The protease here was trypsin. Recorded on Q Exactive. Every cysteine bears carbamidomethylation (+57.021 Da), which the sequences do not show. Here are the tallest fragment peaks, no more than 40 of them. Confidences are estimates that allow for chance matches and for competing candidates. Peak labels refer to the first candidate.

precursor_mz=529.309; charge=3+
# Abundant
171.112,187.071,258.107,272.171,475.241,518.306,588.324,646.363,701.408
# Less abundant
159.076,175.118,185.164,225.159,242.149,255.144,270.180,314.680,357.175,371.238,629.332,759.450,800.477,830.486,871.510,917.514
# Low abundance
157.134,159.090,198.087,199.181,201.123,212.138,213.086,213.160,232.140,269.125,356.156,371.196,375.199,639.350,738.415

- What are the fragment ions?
  159.076 -> internal GT, 171.112 -> b2, 175.118 -> y1, 185.164 -> internal VI-CO, 213.160 -> internal VI, 242.149 -> internal IQ, 255.144 -> y2-NH3, 270.180 -> b3, 272.171 -> y2, 371.238 -> y3, 375.199 -> internal QFV, 518.306 -> y4, 629.332 -> y5-NH3, 646.363 -> y5, 738.415 -> b9-H2O, 759.450 -> y6, 830.486 -> y7, 917.514 -> y8

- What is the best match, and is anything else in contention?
  VAVIGTGASAIQFVPR, 0.99
Apparently also in the isolation window: DAAVLLGWGR, 2+, precursor 529.29. Ions: 187.071 -> b2, 232.140 -> y2, 258.107 -> b3, 357.175 -> b4, 475.241 -> y4, 588.324 -> y5, 701.408 -> y6, 800.477 -> y7, 871.510 -> y8